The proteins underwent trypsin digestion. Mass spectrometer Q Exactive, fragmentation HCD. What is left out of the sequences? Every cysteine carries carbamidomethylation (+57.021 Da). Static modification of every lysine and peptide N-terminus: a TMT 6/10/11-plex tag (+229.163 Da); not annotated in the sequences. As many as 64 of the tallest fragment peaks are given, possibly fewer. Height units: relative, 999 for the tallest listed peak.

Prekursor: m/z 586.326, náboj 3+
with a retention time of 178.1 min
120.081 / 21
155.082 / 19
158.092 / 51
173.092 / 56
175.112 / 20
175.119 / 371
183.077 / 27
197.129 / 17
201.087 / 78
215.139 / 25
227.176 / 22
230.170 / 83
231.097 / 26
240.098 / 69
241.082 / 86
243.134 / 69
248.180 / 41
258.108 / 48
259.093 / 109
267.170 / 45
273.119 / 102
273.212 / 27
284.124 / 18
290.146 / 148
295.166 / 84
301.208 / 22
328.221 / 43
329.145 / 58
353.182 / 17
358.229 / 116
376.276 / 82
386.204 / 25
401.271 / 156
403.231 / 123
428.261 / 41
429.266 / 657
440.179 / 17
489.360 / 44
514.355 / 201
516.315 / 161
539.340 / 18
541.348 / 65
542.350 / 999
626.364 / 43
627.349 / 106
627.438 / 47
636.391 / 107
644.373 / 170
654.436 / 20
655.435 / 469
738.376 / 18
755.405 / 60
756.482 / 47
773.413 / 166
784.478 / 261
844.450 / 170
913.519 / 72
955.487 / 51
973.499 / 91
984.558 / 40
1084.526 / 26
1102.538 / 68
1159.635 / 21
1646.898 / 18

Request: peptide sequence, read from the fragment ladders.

Since the precursor at m/z 586.326 has charge 3+, its neutral mass is 1755.956 Da.

y series, C-terminal residue first, counted from water plus a proton (19.018):
y1 175.119: +156.101 = R
y2 290.146: +115.027 = D
y3 403.231: +113.085 = L/I
y4 516.315: +113.084 = L/I
y5 644.373: +128.058 = Q
y6 773.413: +129.040 = E
y7 844.450: +71.037 = A
y8 973.499: +129.049 = E
y9 1102.538: +129.039 = E
Subtract the last y ion from the whole peptide (MH+): 654.43 = a stretch of undetermined residues

The b series goes from the N-terminus, and its starting value is a proton (1.007):
b1 301.208: +300.201 = A with the terminal +229.16
b2 358.229: +57.021 = G
b3 429.266: +71.037 = A
b4 542.350: +113.084 = L/I
b5 655.435: +113.085 = L/I
b6 784.478: +129.043 = E
b7 913.519: +129.041 = E
b8 984.558: +71.039 = A

The sequence assigned to this spectrum is AGALLEEAEQLLDR, and its computed mass is 1755.957 Da. Telling L from I takes more than these masses.

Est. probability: 99%
Matched peaks: 158.092 (y1-NH3), 173.092 (internal-EA-CO), 175.119 (y1), 183.077 (internal-EA-H2O), 201.087 (internal-EA), 215.139 (internal-LE-CO), 227.176 (internal-LL), 230.170 (whole tag), 231.097 (internal-EE-CO), 240.098 (internal-EQ-H2O), 241.082 (internal-EE-H2O), 243.134 (internal-LE), 258.108 (internal-EQ), 259.093 (internal-EE), 273.119 (y2-NH3), 273.212 (a1), 290.146 (y2), 301.208 (b1), 329.145 (internal-AEQ), 358.229 (b2), 386.204 (y3-NH3), 401.271 (a3), 403.231 (y3), 429.266 (b3), 514.355 (a4), 516.315 (y4), 542.350 (b4), 626.364 (y5-H2O), 627.349 (y5-NH3), 627.438 (a5), 644.373 (y5), 655.435 (b5), 755.405 (y6-H2O), 756.482 (a6), 773.413 (y6), 784.478 (b6), 844.450 (y7), 913.519 (b7), 955.487 (y8-H2O), 973.499 (y8), 984.558 (b8), 1084.526 (y9-H2O), 1102.538 (y9)